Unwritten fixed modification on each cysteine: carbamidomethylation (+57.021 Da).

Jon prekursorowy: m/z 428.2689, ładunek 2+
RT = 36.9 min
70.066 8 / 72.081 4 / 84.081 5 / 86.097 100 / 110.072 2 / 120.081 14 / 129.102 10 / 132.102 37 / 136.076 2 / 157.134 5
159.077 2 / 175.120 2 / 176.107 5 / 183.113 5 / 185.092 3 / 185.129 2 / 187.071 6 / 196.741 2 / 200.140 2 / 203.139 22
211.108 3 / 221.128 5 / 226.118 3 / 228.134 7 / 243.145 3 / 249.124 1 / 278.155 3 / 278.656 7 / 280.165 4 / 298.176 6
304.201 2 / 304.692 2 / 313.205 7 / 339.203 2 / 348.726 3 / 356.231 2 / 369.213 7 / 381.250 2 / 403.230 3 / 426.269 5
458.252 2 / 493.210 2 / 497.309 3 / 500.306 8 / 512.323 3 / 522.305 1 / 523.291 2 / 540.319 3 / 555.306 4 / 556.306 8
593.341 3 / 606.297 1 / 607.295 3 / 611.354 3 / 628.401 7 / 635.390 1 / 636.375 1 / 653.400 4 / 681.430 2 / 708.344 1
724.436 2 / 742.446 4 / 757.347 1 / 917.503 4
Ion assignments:
132.102 → y(1)
203.139 → y(2)
500.306 → y(5)
628.401 → y(6)
742.446 → y(7)
228.134 → b(2)
356.231 → b(3)
540.319 → b(5)
653.400 → b(6)
724.436 → b(7)
185.129 → y(2)-H2O
211.108 → b(2)-NH3
339.203 → b(3)-NH3
522.305 → b(5)-H2O
523.291 → b(5)-NH3
635.390 → b(6)-H2O
636.375 → b(6)-NH3
200.140 → a(2)
185.092 → internal PS
243.145 → internal NK
280.165 → internal PSI-H2O
298.176 → internal PSI
369.213 → internal PSIA
426.269 → internal KPSI
70.066 → immonium P
84.081 → immonium K-NH3
86.097 → immonium L/I
First choice: LNKPSIAL, 0.99
Chemical formula: C39H70N10O11 | Monoisotopic mass: 854.5226 Da | Precursor mass error: +0.8 ppm | Bond coverage: 6 of 7 | Protein match: 6-phosphogluconate dehydrogenase, decarboxylating (SMACR_02832, A0A8S9A005) | Residues: 355-362 | Taxon: Sordaria macrospora | Measured neutral mass: 854.523 Da | Cleavage: one end was not made by the enzyme

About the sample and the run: Sample origin: Sordaria macrospora. Sample details: strain: R19027 (wild type); genotype: wild type; genome: PRJNA391581; material: mycelium; time: 7 days; medium: BMM liquid medium; method: trypsin digestion, pH 8. Cleaved with trypsin.